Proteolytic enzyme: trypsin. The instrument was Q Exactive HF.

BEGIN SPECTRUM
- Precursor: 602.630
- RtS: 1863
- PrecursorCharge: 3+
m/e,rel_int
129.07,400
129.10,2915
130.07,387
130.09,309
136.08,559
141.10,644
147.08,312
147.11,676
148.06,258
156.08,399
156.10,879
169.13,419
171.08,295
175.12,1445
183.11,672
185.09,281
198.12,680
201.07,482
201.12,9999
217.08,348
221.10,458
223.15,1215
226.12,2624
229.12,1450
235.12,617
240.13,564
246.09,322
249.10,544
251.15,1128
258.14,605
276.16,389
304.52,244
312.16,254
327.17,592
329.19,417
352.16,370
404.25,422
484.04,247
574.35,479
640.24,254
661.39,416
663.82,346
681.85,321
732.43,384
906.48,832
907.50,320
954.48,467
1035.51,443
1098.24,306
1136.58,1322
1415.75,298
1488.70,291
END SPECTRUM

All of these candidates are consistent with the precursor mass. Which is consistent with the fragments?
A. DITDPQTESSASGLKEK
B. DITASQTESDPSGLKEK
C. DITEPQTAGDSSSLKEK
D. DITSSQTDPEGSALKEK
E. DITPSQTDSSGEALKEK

Chosen: A (DITDPQTESSASGLKEK).

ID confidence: almost certain, 99%
Labelled peaks: 129.10 [y(1)-H2O]; 130.09 [y(1)-NH3]; 147.11 [y(1)]; 198.12 [int PQ-CO]; 201.12 [a(2)]; 217.08 [int TD]; 226.12 [int PQ]; 229.12 [b(2)]; 258.14 [y(2)-H2O]; 276.16 [y(2)]; 312.16 [b(3)-H2O]; 327.17 [int PQT]; 404.25 [y(3)]; 574.35 [y(5)]; 661.39 [y(6)]; 732.43 [y(7)]; 906.48 [y(9)]; 1035.51 [y(10)]; 1136.58 [y(11)]